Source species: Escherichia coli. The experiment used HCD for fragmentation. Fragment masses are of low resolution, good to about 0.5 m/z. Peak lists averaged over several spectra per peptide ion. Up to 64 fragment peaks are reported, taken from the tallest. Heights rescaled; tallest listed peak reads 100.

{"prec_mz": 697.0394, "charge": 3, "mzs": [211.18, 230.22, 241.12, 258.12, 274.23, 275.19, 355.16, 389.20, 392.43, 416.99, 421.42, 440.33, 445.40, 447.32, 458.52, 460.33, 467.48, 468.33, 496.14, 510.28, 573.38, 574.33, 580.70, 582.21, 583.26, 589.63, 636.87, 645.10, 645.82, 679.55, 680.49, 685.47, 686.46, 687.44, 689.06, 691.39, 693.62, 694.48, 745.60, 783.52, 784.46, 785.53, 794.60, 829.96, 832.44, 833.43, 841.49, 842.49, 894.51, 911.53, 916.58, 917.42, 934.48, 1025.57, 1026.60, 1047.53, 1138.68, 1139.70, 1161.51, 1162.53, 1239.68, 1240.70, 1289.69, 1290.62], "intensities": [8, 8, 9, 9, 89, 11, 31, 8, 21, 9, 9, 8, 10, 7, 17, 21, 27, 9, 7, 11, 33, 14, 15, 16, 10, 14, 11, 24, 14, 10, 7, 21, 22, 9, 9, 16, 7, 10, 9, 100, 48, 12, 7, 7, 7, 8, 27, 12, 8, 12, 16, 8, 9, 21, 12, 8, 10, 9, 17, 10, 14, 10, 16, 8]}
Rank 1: QENLDLHTLNQPLIADVR (0.99)
Mods: none | Chemical formula: C90H149N27O30 | Taxon: Escherichia coli
Peak labels: 230.22 a2; 241.12 b2-NH3; 258.12 b2; 274.23 y2; 355.16 b3-NH3; 389.20 y3; 392.43 y7++; 460.33 y4; 573.38 y5; 574.33 y5 isotope; 582.21 b5-H2O; 645.10 b11-H2O++; 686.46 y6; 687.44 y6 isotope; 689.06 y12++; 691.39 p-H2O+++; 693.62 b12-H2O++; 745.60 y13++; 783.52 y7; 784.46 y7 isotope; 832.44 b7-H2O; 833.43 b7-NH3; 894.51 y8-NH3; 911.53 y8; 916.58 y16++; 934.48 b8-NH3; 1025.57 y9; 1026.60 y9 isotope; 1047.53 b9-NH3; 1138.68 y10; 1239.68 y11; 1240.70 y11 isotope; 1289.69 b11-NH3; 1290.62 b11-NH3 isotope